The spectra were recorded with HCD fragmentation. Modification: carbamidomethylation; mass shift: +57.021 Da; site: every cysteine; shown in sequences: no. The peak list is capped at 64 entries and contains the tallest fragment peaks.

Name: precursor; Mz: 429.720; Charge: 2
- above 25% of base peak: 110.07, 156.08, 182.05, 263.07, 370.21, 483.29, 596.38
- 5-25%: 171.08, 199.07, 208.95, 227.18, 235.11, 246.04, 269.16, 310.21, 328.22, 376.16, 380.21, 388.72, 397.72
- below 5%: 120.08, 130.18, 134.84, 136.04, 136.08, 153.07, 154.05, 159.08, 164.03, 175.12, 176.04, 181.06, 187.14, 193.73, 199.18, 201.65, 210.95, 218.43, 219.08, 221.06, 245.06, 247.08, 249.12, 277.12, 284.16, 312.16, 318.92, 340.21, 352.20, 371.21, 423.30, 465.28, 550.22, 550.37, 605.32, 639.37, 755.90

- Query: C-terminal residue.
  That is histidine (H).

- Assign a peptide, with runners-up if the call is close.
  1) DM[Oxidation]LLTLH (probable, 90%)

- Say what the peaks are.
  H immonium	110.07
y1	156.08
b2-64	199.07
int(LL-28)	199.18
int(LL)	227.18
b2-18	245.06
b2	263.07
y2	269.16
int(LLT-18)	310.21
b3-64	312.16
int(LLT)	328.22
y3-18	352.20
y3	370.21
b3	376.16
parent-64(2+)	397.72
y4-18	465.28
y4	483.29
y5	596.38
b6-64	639.37

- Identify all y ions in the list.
  y1, y2, y3, y4 and y5.